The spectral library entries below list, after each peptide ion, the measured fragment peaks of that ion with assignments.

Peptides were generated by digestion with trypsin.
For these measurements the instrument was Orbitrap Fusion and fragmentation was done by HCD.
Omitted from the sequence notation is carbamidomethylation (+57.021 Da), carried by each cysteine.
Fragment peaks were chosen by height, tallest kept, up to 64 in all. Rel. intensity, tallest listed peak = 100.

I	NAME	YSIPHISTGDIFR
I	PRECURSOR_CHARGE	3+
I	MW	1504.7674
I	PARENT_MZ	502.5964
m/z        I(rel) %   ion
--------------------------------
129.102    19
130.086    9
136.076    100        Imm-Y
143.118    9
147.044    5
147.113    14
157.134    19
159.092    26
166.061    6
171.113    8
173.092    8
173.129    13
173.461    13
175.119    19         y1
178.086    6
182.081    5
183.149    7
185.129    8
185.165    9
187.144    7
197.129    6
199.181    9
201.124    46
207.124    7
215.139    10
223.108    15         a2
223.156    6
229.119    19
233.165    6
235.119    38
243.134    10
251.103    9          b2
251.151    7
260.197    5
322.155    5
322.188    5          y2
348.203    8          internal IPH
435.272    9          y3
462.246    5
520.273    10
523.275    20         y9²⁺
533.284    16
564.315    5
569.281    8
571.802    40         y10²⁺
598.302    6          b5
607.322    6          y5
615.361    5
620.352    9
633.298    7
633.357    9
636.348    6
662.326    19
688.404    5
708.367    9          y6
733.435    5
746.395    5
775.410    19
795.400    40         y7
817.446    11
829.432    7
908.483    30         y8
1045.541   9          y9
1142.593   6          y10
$$$$
Reliability: firm

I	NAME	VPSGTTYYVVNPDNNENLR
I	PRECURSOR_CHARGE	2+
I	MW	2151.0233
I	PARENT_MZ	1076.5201
m/z        I(rel) %   ion
--------------------------------
169.134    12         a2
173.459    14
173.468    23
175.119    18         y1
197.128    9          b2
204.087    10
212.103    9          internal NP
224.103    9
325.151    19
341.147    11
341.182    6          b4
343.162    23         internal PSGT
408.189    9
424.220    6          b5-H2O
426.199    14         internal VNPD
444.209    8          internal PSGTT
455.191    7
525.267    8          b6-H2O
527.254    8          internal TYYV
538.227    8
539.211    6
589.261    16
607.271    10         internal PSGTTY
645.330    6          y5
651.310    8
678.342    7          a7
688.332    14         b7-H2O
706.341    10         b7
742.341    10         y6-NH3
759.375    74         y6
770.337    13
817.384    9
841.412    10         a8
851.393    10         b8-H2O
857.386    7
869.403    26         b8
874.401    34         y7
911.409    7
919.918    12
928.425    13
950.462    8          b9-H2O
954.432    12         y8-NH3
968.472    25         b9
971.454    100        y8
1068.530   8
1069.008   7
1074.589   16
1078.528   18
1085.497   49         y9
1091.511   8
1166.569   6
1167.532   7          y10-NH3
1170.469   8
1184.565   43         y10
1203.571   7
1264.581   6
1283.634   38         y11
1300.613   50
1407.679   9
1408.681   14
1446.698   34         y12
1609.761   17         y13
1710.808   9          y14
1955.918   8          y17
$$$$
Reliability: firm